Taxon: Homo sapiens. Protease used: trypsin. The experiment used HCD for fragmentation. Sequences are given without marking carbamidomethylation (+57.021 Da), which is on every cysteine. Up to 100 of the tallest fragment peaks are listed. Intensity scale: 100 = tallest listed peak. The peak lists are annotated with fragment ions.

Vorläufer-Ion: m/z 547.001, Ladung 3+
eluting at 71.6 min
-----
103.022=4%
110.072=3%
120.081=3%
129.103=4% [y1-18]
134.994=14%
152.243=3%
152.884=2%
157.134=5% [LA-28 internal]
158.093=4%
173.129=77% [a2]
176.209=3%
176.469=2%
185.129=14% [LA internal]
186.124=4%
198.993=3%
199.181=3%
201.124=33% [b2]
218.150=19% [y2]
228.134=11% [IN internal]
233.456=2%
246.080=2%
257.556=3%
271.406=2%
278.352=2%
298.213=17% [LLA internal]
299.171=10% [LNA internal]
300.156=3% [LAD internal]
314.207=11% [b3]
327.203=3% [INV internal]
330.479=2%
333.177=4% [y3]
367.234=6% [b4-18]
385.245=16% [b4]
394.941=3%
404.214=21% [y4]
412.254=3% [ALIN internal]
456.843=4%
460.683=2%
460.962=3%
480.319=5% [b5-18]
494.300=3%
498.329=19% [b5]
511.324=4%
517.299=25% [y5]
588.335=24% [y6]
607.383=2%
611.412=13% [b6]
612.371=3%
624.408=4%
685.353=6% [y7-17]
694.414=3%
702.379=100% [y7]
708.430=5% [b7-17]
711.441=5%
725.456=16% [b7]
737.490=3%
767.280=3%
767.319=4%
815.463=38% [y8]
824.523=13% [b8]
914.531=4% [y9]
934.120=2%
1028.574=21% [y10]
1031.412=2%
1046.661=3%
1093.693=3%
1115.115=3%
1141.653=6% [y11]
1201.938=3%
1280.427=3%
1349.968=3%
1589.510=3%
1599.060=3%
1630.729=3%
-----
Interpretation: SLLALINVLNALADAK, 99%
Modifications: none; Molecular formula: C74H131N19O22; Share of listed intensity explained: 80%; Backbone bonds with an ion: 13 of 15; Protein: Kinesin-like protein KIF18B (KIF18B, Q86Y91); Position in protein: 280-295; Species: Homo sapiens; Precursor neutral mass: 1637.981 Da